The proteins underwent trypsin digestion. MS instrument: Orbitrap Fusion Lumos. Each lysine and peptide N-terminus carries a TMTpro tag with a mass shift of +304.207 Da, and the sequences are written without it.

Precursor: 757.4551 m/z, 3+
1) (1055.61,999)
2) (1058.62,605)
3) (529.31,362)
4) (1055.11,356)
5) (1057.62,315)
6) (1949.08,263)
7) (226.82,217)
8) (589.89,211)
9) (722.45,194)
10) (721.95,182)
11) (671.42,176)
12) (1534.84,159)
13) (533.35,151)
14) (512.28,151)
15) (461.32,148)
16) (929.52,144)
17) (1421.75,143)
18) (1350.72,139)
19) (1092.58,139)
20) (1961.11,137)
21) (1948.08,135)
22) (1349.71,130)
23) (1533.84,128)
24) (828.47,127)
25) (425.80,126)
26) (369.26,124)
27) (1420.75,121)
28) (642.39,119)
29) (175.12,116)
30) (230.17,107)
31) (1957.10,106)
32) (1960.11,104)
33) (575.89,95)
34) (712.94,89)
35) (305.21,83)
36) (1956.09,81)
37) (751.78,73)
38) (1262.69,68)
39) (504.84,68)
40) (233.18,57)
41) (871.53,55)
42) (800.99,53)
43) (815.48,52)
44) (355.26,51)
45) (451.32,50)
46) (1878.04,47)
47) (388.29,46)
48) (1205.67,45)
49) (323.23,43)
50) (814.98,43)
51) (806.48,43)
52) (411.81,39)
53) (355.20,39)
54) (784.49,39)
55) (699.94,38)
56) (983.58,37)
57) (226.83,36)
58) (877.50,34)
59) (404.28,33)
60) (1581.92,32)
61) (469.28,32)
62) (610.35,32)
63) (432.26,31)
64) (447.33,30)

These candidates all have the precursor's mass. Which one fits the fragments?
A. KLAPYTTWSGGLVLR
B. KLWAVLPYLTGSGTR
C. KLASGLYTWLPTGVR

C
Ion types: b and y; matched: 7 for A, 5 for B and 22 for C.

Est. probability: 0.99
Fragment ions:
175.12  y1 +R
432.26  y4 +TGV
529.31  y5 +P
642.39  y6 +L
828.47  y7 +W
929.52  y8 +T
1092.58  y9 +Y
1205.67  y10 +L
1262.69  y11 +G
1349.71  y12 +S
1420.75  y13 +A
1533.84  y14 +L
369.26  b1 2+ +K
425.80  b2 2+ +L
461.32  b3 2+ +A
504.84  b4 2+ +S
533.35  b5 2+ +G
589.89  b6 2+ +L
671.42  b7 2+ +Y
721.95  b8 2+ +T
814.98  b9 2+ +W
871.53  b10 2+ +L
512.28  y5-NH3
712.94  b8-H2O 2+
751.78  p-NH3 3+
355.20  int. PTGV
305.21  tag ion
722.45  b8 2+ isotope
815.48  b9 2+ isotope
1350.72  y12 isotope
1421.75  y13 isotope
1534.84  y14 isotope